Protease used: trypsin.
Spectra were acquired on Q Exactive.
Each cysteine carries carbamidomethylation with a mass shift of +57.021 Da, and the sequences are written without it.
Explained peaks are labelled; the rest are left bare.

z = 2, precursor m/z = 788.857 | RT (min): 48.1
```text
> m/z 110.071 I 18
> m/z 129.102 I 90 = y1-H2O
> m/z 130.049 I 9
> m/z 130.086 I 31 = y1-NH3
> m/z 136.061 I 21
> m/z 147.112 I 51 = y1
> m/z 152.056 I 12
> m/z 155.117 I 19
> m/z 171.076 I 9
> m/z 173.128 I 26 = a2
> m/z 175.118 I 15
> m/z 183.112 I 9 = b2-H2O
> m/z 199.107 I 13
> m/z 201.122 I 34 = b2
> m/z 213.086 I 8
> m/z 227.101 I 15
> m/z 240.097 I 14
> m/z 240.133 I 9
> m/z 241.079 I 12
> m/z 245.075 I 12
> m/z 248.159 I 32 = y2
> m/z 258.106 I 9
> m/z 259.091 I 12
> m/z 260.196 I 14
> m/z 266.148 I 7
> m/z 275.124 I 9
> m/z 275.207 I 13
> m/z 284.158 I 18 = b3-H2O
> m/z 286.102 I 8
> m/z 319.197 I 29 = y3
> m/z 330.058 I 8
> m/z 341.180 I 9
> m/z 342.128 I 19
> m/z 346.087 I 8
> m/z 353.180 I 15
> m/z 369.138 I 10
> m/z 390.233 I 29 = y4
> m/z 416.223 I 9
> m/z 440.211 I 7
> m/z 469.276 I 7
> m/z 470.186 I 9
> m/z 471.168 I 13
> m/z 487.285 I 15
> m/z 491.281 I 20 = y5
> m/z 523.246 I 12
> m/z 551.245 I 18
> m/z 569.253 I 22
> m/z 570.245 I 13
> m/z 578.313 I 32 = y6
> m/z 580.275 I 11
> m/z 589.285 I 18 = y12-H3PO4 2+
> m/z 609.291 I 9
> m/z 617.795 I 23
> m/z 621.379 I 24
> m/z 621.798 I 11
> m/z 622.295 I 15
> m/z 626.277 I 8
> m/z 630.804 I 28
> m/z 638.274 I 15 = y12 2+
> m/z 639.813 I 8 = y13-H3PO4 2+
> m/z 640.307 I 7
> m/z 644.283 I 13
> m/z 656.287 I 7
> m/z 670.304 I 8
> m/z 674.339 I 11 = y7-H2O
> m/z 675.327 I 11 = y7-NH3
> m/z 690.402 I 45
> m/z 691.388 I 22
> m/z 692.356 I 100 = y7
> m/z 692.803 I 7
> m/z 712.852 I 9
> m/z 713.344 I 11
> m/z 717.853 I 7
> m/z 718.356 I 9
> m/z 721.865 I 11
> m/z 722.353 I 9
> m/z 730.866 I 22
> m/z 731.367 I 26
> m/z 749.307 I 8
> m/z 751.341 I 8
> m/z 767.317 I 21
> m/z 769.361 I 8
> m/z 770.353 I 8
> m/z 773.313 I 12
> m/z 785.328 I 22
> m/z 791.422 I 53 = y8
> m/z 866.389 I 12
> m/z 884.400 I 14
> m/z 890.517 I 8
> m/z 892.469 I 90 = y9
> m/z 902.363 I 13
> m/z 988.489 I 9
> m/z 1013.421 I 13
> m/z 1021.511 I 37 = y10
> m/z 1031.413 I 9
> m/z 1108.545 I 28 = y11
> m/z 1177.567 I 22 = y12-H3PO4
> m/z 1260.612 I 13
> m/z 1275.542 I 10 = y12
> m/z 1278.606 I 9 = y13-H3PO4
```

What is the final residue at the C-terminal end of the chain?
Lysine, K.

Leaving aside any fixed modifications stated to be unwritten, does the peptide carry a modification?
Yes, it is modified: phosphorylation on S4.

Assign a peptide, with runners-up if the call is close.
LSTS[+79.9663]SETVNSTAATK, probability 0.90; or LSTSS[+79.9663]ETVNSTAATK, probability 0.05

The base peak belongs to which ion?
What appears at m/z 692.356 is y7, namely the last 7 residues (NSTAATK), charge 1+.

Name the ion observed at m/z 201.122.
The signal at m/z 201.122 corresponds to b2, namely the first 2 residues (LS), charge 1+.

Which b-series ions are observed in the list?
b2.

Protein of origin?
Neuronal tyrosine-phosphorylated phosphoinositide-3-kinase adaptor 2 (Nyap2, A0A8I5ZK71, Rattus norvegicus), residues 151 to 165.